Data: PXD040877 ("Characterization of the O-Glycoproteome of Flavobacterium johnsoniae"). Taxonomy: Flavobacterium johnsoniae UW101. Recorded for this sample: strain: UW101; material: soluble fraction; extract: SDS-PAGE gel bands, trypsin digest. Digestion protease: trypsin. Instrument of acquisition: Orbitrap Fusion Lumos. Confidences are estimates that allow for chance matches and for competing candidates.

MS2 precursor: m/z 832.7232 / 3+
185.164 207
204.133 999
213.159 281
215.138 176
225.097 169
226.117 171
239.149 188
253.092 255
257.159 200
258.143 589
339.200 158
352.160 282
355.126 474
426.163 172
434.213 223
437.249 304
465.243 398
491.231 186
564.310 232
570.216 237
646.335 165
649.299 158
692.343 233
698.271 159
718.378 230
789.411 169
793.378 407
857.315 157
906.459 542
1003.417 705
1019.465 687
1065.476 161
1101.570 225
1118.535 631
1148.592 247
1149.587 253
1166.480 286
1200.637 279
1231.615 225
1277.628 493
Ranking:
1. DKIM[Oxidation]TLADDVIVYPAHGAGSAC[Trioxidation]GK, 90%
Mods: oxidation on M4 and trioxidation on C22
Chemical formula: C105H170N28O38S2
Calculated monoisotopic mass: 2495.1672 Da
Mass error: -7.8 ppm
Share of listed intensity explained: 52%
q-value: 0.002
Source protein: Beta-lactamase domain protein (Fjoh_4881, A5FA92)
Protein positions: 167-190
Precursor neutral mass: 2495.148 Da
Residues the ladder does not order: D1-L6, P14-H16, G17-A18, G19-S20, G23-K24
Interpreted peaks:
- 185.164: int. VI-CO
- 204.133: y2
- 213.159: int. VI
- 215.138: int. TL
- 226.117: b2-H2O
- 339.200: b3-H2O
- 355.126: y3
- 426.163: y4
- 434.213: int. PAHGA
- 491.231: int. PAHGAG
- 570.216: y6
- 698.271: y8
- 718.378: b6
- 789.411: b7
- 1003.417: y11
- 1019.465: b9
- 1118.535: b10
- 1166.480: y12
- 1231.615: b11